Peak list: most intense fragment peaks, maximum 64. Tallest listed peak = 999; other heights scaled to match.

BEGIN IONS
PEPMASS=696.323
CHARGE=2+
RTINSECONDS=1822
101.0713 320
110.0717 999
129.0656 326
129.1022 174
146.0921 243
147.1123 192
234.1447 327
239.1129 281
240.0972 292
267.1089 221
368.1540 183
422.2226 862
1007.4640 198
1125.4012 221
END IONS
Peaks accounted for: a1 (101.0713) | y1-H2O (129.1022) | y1 (147.1123) | y2 (234.1447) | b2-H2O (239.1129) | b2-NH3 (240.0972) | b3-NH3 (368.1540) | y4 (422.2226) | y9 (1007.4640)
Best hit: QQQQDNEVSTSK (confidence 0.90)
Elemental formula: C54H90N18O25
Backbone bonds with an ion: 4 of 11
Species: Glycine max
Order taken from the database: Q4-V8, S9-T10

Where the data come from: The sample was sourced from Glycine max. Sample details: material: leaf; setting: growth chamber, vermiculite; time: 28 days after planting. Digestion of the proteins employed trypsin. Mass spectrometer used: Q Exactive HF.